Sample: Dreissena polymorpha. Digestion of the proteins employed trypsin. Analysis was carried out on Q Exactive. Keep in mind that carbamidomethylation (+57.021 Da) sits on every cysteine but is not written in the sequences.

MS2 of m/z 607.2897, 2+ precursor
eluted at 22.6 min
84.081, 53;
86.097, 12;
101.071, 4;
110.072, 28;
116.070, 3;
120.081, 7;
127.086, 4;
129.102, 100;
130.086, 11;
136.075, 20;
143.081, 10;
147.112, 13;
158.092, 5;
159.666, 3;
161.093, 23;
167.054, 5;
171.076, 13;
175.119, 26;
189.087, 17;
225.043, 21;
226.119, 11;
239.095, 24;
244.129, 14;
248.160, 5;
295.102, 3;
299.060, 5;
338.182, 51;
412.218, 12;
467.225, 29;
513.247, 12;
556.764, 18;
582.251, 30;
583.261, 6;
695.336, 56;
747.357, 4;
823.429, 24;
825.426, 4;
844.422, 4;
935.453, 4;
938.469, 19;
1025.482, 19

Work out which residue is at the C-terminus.
That is arginine (R).

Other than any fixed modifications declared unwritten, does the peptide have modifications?
No reportable modification.

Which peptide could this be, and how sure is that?
  TSSDKLDEYR, probability 99%

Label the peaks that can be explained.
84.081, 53 imm K-NH3;
86.097, 12 imm L/I;
101.071, 4 unknown;
110.072, 28 unknown;
116.070, 3 unknown;
120.081, 7 unknown;
127.086, 4 unknown;
129.102, 100 unknown;
130.086, 11 unknown;
136.075, 20 imm Y;
143.081, 10 unknown;
147.112, 13 unknown;
158.092, 5 y1-NH3;
159.666, 3 unknown;
161.093, 23 a2;
167.054, 5 unknown;
171.076, 13 b2-H2O;
175.119, 26 y1;
189.087, 17 b2;
225.043, 21 unknown;
226.119, 11 unknown;
239.095, 24 unknown;
244.129, 14 internal DK;
248.160, 5 unknown;
295.102, 3 unknown;
299.060, 5 unknown;
338.182, 51 y2;
412.218, 12 y6²⁺;
467.225, 29 y3;
513.247, 12 y8²⁺;
556.764, 18 y9²⁺;
582.251, 30 y4;
583.261, 6 unknown;
695.336, 56 y5;
747.357, 4 b7;
823.429, 24 y6;
825.426, 4 unknown;
844.422, 4 unknown;
935.453, 4 unknown;
938.469, 19 unknown;
1025.482, 19 y8